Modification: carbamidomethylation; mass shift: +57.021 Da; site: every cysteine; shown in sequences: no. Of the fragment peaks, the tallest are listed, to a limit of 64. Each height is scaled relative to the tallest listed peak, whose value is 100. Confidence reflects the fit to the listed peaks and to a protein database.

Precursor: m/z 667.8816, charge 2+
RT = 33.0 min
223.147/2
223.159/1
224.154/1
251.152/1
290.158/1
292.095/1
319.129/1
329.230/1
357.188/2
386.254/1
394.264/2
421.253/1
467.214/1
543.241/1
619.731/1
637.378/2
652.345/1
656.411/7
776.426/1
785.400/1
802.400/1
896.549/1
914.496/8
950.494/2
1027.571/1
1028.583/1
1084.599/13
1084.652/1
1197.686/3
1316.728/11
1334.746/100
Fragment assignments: 656.411 [y6]; 914.496 [y8]; 1027.571 [y9]; 1084.599 [y10]; 1197.686 [y11]; 251.152 [b2]; 421.253 [b4]; 950.494 [b9]; 290.158 [b3-H2O]; 223.159 [a2]; 1334.746 [p]; 1028.583 [y9 13C]
Leading candidate: HLGLEEGTILPR
Match confidence: fairly confident
Molecular formula: C59H99N17O18 | Theoretical neutral mass: 1333.7354 Da | Precursor error: +9.9 ppm | Cleavages seen: 6 of 11 | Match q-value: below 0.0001 | Residues whose order the peaks leave open: G7-I9, L10-R12

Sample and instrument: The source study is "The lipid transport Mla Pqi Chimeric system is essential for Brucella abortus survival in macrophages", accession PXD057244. Organism of origin: Brucella abortus. Sample conditions: material: cell lysate; extract: Strep-tag affinity pull-down of MpcA (MagStrep XT beads). Proteolysis was carried out with trypsin. Instrument of acquisition: timsTOF Pro.